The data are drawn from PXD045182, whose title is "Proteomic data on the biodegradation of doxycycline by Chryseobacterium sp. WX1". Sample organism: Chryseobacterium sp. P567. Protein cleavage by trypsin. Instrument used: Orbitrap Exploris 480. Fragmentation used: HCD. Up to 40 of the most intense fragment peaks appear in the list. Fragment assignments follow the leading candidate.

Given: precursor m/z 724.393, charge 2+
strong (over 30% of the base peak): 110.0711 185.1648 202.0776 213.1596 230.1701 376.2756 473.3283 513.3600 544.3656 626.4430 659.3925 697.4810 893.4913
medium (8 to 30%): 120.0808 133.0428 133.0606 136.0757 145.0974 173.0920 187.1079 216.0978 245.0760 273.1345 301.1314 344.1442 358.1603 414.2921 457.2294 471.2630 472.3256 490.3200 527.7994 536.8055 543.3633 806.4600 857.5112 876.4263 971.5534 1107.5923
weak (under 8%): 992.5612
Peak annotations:
| m/z | ion |
|---|---|
| 133.0606 | y1 +N |
| 414.2921 | b2 +(+229.16)-AI |
| 513.3600 | b3 +V |
| 626.4430 | b4 +I |
| 697.4810 | b5 +A |
| 857.5112 | b6 +C(+57.02) |
| 971.5534 | b7 +N |
| 133.0428 | immonium C(cam) |
| 230.1701 | whole tag |
Top candidate: (+229.16)-AIVIAC(+57.02)NTATAN (prob. 99%)
Modifications: a TMT 6/10/11-plex tag on the N-terminus and carbamidomethylation on C6
Theoretical neutral mass: 1446.7704 Da
Intensity explained: 27%
Bond coverage: 7 of 11
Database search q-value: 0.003
Observed mass: 1446.771 Da